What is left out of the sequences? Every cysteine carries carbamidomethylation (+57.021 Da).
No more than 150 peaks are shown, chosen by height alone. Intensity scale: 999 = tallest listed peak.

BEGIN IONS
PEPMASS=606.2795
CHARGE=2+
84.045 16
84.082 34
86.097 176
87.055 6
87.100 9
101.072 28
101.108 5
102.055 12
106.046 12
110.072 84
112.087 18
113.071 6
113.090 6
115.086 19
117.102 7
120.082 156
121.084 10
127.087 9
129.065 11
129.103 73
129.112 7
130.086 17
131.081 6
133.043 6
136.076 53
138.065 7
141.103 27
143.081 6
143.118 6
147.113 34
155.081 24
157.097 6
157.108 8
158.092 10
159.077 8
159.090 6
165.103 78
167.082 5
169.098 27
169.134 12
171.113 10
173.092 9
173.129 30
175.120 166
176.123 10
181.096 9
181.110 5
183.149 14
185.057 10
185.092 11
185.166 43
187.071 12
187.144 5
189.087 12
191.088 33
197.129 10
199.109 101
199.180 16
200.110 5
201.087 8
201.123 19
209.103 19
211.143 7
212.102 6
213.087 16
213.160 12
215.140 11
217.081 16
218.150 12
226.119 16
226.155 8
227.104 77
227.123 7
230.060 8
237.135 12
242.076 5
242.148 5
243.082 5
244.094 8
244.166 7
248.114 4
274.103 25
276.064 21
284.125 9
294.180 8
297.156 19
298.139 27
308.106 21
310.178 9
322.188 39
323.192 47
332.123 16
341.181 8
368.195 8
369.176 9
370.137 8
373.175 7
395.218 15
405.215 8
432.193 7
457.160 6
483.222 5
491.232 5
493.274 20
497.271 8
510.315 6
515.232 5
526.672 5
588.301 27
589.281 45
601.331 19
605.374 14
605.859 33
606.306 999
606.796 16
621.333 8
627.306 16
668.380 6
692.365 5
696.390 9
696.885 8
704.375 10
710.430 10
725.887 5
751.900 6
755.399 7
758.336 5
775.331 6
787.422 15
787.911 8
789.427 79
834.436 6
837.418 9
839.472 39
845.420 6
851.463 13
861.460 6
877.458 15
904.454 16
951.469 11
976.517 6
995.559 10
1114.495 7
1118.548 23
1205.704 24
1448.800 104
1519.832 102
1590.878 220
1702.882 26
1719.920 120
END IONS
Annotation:
mz,ion
84.045,imm Q-NH3
84.082,imm K-NH3
101.072,imm Q
101.108,imm K
120.082,imm F
121.084,imm F isotope
129.103,y1-H2O
130.086,y1-NH3
133.043,imm C(cam)
147.113,y1
294.180,y2
308.106,b2
395.218,y7^2+
405.215,y3-NH3
493.274,y4
621.333,y5
692.365,y6
789.427,y7
904.454,y8
Peptide call: FCDPAQAQFK, good, 90%
Elemental formula: C54H78N14O16S
Bonds covered: 7 of 9
From protein: Small secreted protein (SRIMR7_17670, A0ABY3Z363)
Measured neutral mass: 1210.544 Da

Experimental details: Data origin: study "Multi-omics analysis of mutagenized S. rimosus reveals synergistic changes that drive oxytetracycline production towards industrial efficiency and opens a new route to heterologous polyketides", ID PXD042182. The biological material was derived from Streptomyces rimosus subsp. rimosus. Conditions of this sample: material: cells. Protease used: trypsin. Spectra from Q Exactive HF. Note that fragments of known charge are reported as if singly charged.